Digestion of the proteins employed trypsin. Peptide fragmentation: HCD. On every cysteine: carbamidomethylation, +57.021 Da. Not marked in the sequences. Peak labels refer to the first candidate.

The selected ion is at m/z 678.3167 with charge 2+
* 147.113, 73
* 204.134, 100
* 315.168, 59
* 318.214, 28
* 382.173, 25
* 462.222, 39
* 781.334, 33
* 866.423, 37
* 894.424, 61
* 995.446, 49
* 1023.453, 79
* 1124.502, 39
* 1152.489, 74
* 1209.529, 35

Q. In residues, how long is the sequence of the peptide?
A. Number of residues: 11.

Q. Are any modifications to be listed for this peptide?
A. Modifications to report: none.

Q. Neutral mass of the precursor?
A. 1354.619 Da, obtained as 2 × (m/z − 1.00728).

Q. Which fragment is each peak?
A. y1 +K 147.113, y2 +G 204.134, y4 +EE 462.222, b6 781.334, b7 +I 894.424, b8 +E 1023.453, b9 +E 1152.489, b10 +G 1209.529, y3-H2O 315.168, a7 866.423, a9 1124.502

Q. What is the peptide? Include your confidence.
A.
* YRDNMTIEEGK (high, 99%)

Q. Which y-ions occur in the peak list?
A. y1, y2 and y4.